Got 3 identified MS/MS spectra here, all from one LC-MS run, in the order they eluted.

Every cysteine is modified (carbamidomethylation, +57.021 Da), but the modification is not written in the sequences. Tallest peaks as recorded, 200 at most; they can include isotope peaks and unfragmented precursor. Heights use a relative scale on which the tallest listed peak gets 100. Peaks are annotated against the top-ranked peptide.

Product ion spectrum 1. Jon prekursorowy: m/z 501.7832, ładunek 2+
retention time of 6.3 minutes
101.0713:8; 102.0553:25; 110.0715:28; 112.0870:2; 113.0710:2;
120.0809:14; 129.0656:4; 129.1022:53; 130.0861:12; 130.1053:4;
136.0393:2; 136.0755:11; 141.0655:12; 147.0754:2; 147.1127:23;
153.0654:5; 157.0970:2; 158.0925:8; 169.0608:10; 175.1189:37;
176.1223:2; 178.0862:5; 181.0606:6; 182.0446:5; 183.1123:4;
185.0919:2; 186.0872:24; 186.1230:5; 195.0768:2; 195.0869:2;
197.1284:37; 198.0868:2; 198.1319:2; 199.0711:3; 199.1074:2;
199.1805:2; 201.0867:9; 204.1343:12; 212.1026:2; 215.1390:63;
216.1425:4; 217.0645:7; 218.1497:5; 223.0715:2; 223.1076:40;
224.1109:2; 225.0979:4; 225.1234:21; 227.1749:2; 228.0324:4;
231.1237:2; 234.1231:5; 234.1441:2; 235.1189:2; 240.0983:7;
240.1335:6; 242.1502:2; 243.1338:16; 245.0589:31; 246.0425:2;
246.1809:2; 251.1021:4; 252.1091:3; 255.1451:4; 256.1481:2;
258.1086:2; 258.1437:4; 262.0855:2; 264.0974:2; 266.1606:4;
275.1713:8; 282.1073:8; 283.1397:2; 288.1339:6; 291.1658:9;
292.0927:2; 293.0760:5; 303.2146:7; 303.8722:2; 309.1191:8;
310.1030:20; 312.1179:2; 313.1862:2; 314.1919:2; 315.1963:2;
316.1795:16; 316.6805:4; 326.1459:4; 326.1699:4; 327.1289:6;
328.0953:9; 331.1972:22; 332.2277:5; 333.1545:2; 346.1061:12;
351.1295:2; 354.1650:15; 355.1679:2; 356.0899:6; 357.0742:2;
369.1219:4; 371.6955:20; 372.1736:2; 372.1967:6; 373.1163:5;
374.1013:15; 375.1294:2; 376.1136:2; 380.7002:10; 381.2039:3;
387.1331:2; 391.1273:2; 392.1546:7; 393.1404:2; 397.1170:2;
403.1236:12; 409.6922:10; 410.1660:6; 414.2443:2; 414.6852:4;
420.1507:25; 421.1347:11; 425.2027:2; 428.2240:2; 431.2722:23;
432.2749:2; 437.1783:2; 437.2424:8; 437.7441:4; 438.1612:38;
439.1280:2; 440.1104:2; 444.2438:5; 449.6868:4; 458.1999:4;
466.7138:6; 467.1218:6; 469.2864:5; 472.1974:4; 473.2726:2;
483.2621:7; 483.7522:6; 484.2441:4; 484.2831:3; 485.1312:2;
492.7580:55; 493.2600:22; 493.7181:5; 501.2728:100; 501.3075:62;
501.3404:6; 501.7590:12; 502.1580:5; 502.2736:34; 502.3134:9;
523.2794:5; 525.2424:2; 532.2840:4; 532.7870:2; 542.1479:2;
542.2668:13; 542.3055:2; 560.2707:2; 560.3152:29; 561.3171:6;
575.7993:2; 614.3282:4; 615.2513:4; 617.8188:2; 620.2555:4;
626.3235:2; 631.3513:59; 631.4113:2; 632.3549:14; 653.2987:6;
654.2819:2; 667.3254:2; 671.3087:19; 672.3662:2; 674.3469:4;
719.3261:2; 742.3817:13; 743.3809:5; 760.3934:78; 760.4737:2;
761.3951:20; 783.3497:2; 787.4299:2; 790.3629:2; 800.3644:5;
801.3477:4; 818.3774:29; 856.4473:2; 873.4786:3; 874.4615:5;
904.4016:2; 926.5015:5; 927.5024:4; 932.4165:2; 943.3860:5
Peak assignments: 129.1022 y1-H2O; 147.1127 y1; 331.1972 y3; 130.0861 y1-NH3; 874.4615 y9; 130.1053 y1-H2O M+1; 674.3469 y7; 234.1441 y2; 313.1862 y3-H2O; 473.2726 y5; 787.4299 y8; 672.3662 b7; 199.1074 b2-NH3; 856.4473 b9
Best hit: KSISNAAPSK
Conf.: 90%
Explained intensity: 7% | Protein: Caveolae-associated protein 4 (CAVIN4, Q5BKX8)

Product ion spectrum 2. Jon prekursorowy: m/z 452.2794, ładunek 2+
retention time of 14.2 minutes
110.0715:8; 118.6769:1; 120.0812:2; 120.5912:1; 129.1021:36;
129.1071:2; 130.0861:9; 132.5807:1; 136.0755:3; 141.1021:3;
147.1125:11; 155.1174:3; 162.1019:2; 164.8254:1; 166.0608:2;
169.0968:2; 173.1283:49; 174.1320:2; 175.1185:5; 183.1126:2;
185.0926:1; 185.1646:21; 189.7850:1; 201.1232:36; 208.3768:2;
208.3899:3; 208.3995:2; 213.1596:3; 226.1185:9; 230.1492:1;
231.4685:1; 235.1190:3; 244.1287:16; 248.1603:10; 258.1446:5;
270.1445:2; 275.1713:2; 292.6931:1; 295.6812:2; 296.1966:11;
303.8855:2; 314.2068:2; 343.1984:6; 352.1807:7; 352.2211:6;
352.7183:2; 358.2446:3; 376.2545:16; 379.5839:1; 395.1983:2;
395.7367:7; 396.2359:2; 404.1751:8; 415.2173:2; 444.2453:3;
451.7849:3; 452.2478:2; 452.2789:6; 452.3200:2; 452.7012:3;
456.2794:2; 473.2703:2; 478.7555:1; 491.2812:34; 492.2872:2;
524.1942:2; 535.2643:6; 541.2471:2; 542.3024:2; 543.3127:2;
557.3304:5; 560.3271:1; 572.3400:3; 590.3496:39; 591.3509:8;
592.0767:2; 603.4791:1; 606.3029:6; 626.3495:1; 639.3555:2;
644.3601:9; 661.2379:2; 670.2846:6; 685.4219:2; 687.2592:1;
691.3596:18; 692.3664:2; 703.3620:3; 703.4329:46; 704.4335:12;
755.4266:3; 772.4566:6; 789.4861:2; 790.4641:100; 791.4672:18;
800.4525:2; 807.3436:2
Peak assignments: 790.4641 y7; 173.1283 a2; 703.4329 y6; 590.3496 y5; 201.1232 b2; 129.1021 y1-H2O; 491.2812 y4; 185.1646 int. LV-CO; 791.4672 y7 M+1; 376.2545 y3; 244.1287 int. DK; 704.4335 y6 M+1; 296.1966 b3-H2O; 147.1125 y1; 248.1603 y2; 130.0861 y1-NH3; 591.3509 y5 M+1; 395.7367 y7^2; 352.2211 y6^2; 452.2789 parent^2; 772.4566 y7-H2O; 343.1984 int. VDK; 444.2453 int. VDKT; 213.1596 int. LV; 572.3400 y5-H2O; 358.2446 y3-H2O; 415.2173 int. SLVD; 456.2794 int. LVDK; 183.1126 b2-H2O; 473.2703 y4-H2O; 492.2872 y4 M+1; 396.2359 y7^2 M+1; 174.1320 a2 M+1; 685.4219 y6-H2O; 295.6812 y5^2; 314.2068 b3; 230.1492 y2-H2O
Best hit: ISLVDKTK
Conf.: 99%
Explained intensity: 74% | Protein: Epsilon-sarcoglycan (SGCE, O43556)

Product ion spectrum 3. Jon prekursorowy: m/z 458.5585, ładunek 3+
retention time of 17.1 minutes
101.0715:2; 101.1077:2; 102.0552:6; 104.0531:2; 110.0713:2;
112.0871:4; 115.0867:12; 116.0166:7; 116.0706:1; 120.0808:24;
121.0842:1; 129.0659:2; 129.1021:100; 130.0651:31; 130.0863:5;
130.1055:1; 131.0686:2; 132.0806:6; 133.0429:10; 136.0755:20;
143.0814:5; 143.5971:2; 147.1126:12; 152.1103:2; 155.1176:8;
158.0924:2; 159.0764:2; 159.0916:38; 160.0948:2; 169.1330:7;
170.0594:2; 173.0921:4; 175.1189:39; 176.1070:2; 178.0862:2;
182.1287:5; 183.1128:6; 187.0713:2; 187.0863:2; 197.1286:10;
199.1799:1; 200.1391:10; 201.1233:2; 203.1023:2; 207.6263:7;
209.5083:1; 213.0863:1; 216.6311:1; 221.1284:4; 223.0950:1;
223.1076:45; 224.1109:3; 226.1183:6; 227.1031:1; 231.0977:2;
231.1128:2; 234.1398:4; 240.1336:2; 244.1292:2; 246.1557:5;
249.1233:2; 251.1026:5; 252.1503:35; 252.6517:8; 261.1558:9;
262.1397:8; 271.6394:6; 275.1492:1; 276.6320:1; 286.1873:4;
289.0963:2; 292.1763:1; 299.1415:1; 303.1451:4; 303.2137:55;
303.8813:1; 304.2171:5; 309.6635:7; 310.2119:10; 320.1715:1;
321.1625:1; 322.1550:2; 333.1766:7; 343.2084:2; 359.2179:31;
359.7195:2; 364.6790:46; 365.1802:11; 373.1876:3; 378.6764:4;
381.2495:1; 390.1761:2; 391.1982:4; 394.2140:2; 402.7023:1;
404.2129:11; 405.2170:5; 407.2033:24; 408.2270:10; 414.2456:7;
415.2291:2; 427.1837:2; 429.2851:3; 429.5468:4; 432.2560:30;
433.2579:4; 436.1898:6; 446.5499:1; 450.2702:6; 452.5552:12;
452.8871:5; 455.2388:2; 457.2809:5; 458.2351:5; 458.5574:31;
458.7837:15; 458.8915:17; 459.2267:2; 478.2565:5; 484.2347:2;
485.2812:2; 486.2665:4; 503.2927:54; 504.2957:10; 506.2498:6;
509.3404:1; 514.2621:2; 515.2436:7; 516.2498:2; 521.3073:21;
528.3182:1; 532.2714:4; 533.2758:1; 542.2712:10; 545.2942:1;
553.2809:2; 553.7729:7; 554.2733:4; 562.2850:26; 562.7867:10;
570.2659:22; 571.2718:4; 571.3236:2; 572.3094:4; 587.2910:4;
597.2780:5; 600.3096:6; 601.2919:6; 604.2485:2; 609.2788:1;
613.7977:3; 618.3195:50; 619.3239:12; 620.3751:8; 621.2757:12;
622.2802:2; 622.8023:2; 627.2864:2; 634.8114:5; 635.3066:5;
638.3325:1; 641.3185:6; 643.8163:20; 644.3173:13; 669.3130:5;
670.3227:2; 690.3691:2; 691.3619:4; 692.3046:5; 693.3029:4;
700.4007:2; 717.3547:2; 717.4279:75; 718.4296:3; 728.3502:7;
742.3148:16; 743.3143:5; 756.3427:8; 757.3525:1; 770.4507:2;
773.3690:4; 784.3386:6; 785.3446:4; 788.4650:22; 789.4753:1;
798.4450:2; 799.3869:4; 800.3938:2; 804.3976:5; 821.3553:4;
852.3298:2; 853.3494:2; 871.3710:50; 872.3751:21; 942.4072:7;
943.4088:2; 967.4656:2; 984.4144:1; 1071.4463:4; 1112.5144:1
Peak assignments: 303.2137 y2; 503.2927 y4; 871.3710 b6; 618.3195 y5; 223.1076 a2; 175.1189 y1; 159.0916 imm(W); 252.1503 y4^2; 458.5574 parent^3; 432.2560 y3; 562.2850 y8^2; 407.2033 b3; 570.2659 b4; 872.3751 b6 M+1; 136.0755 imm(Y); 643.8163 y9^2; 458.8915 parent^3 M+1; 644.3173 y9^2 M+1; 621.2757 int. RYWD; 452.5552 parent-H2O^3; 619.3239 y5 M+1; 562.7867 y8^2 M+1; 542.2712 a4; 504.2957 y4 M+1; 756.3427 b5; 252.6517 y4^2 M+1; 728.3502 a5; 309.6635 y5^2; 553.7729 y8-NH3^2; 207.6263 y3-H2O^2; 942.4072 b7; 414.2456 y3-H2O; 601.2919 y5-NH3; 102.0552 imm(E); 600.3096 y5-H2O; 436.1898 b6^2; 506.2498 int. RYW; 804.3976 y6; 452.8871 parent-H2O^3 M+1; 251.1026 b2; 304.2171 y2 M+1; 669.3130 int. YRYW; 635.3066 y9-NH3^2; 634.8114 y9-H2O^2; 554.2733 y8-NH3^2 M+1; 112.0871 imm(R-NH3); 378.6764 b5^2; 429.5468 y9^3; 1071.4463 b8; 571.2718 b4 M+1; 433.2579 y3 M+1; 286.1873 y2-NH3; 486.2665 y4-NH3; 224.1109 a2 M+1; 143.5971 y2-NH3^2; 553.2809 y8-H2O^2; 459.2267 parent^3 M+2; 484.2347 y7^2; 485.2812 y4-H2O; 160.0948 imm(W) M+1; 159.0764 int. DA-CO; 101.1077 imm(K); 158.0924 y1-NH3; 943.4088 b7 M+1; 152.1103 y2^2; 967.4656 y7; 415.2291 y3-NH3; 622.2802 int. RYWD M+1; 427.1837 b6-H2O^2; 670.3227 int. YRYW M+1; 390.1761 b3-NH3; 187.0713 int. DA; 292.1763 int. YR-CO; 757.3525 b5 M+1; 402.7023 y6^2; 320.1715 int. YR; 276.6320 b4-H2O^2; 216.6311 y3^2
Best hit: SYRYWDAEKR
Conf.: 99%
Explained intensity: 52% | Protein: Aspartate aminotransferase, cytoplasmic (GOT1, P17174)
Likely interfering peptide: KAPVLFNK, charge 2, m/z 458.78; its peaks: 147.1126 y1; 200.1391 b2; 261.1558 y2; 509.3404 b5; 521.3073 y4; 620.3751 y5; 717.4279 y6; 770.4507 b7; 788.4650 y7

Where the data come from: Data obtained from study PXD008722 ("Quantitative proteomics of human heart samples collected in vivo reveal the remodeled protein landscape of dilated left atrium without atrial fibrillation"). The sample was taken from Homo sapiens. Tissue homogenized, TCA precipitated, reduced/alkylated, Lys-C/trypsin in-solution digest, C18 SepPak desalting, high-pH reversed-phase prefractionation into 12 fractions; nano-LC C18 1 h gradient, Q Exactive HF, positive ESI, data-dependent Top12 HCD. Sample details: material: right atrium biopsy; clinical group: mitral valve regurgitation; fraction: 10. Digestion enzyme: trypsin. Fragmentation method: HCD.